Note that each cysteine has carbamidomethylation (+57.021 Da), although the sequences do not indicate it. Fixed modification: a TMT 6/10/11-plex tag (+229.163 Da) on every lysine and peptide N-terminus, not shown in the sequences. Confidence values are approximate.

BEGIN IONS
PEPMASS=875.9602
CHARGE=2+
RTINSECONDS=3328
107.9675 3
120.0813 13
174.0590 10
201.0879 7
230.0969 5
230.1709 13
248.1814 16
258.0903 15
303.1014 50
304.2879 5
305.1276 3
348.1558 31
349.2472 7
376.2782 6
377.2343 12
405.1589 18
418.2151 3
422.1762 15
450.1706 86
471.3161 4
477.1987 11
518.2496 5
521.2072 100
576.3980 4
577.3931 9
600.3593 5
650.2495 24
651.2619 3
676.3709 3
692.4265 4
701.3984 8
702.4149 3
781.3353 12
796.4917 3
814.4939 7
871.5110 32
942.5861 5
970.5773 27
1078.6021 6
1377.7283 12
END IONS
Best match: AAVETLGVPCFLGGM, probability 85%
Calculated monoisotopic mass: 1749.8997 Da | Precursor mass error: +3.5 ppm | Share of listed intensity explained: 21% | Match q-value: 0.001 | Measured neutral mass: 1749.906 Da | Specificity: one end was not made by the enzyme
Peaks accounted for:
120.08,imm F
230.17,intact tag
471.32,b3
600.36,b4
701.40,b5
781.34,y7
796.49,b6-H2O
814.49,b6
871.51,b7
942.59,a8
970.58,b8

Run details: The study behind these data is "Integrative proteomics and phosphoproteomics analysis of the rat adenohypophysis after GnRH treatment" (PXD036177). Sample organism: Rattus norvegicus. The sample: material: adenohypophysis; multiplexed conditions: negative control and GnRH (gonadorelin) treated. Proteins were digested with trypsin. Instrument: Q Exactive HF, HCD.